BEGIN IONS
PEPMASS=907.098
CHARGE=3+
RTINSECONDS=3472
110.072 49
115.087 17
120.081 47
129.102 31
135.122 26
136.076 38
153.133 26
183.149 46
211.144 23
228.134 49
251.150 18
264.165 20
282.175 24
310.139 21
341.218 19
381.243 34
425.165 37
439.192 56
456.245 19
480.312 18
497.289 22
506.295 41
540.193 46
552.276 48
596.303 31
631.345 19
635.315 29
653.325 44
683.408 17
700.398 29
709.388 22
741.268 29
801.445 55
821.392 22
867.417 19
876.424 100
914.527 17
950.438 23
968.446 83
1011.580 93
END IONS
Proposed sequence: DSVHLTWEPPDDDGGSPLTGYVVEK(+6) (high)
Modifications: a heavy SILAC label on K25
Chemical formula: C114[13C]6H177N29O43
Calculated monoisotopic mass: 2718.2756 Da
Share of listed intensity explained: 80%
Cleavages seen: 12 of 24
Source protein: Titin (Ttn, A2ASS6)
Organism: Mus musculus
Residues whose order the peaks leave open: D1-H4, W7-E8, P9-S16, G20-Y21
Marked peaks: 153.13 = y1 +K(+6), 282.18 = y2 +E, 381.24 = y3 +V, 480.31 = y4 +V, 700.40 = y6 +GY, 801.45 = y7 +T, 914.53 = y8 +L, 1011.58 = y9 +P, 506.30 = y9(2+), 876.42 = y17(2+), 439.19 = b4, 552.28 = b5 +L, 653.33 = b6 +T, 968.45 = b8 +WE, 135.12 = y1-H2O, 264.17 = y2-H2O, 497.29 = y9-H2O(2+), 867.42 = y17-H2O(2+), 635.32 = b6-H2O, 821.39 = b7-H2O, 950.44 = b8-H2O, 183.15 = internal PL-CO, 211.14 = internal PL, 251.15 = internal HL, 310.14 = internal PPD, 425.17 = internal PPDD, 540.19 = internal PPDDD, 631.35 = internal PLTGYV, 110.07 = imm H, 136.08 = imm Y

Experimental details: organism=Mus musculus. Proteolytic enzyme: trypsin. Which fragmentation method? HCD.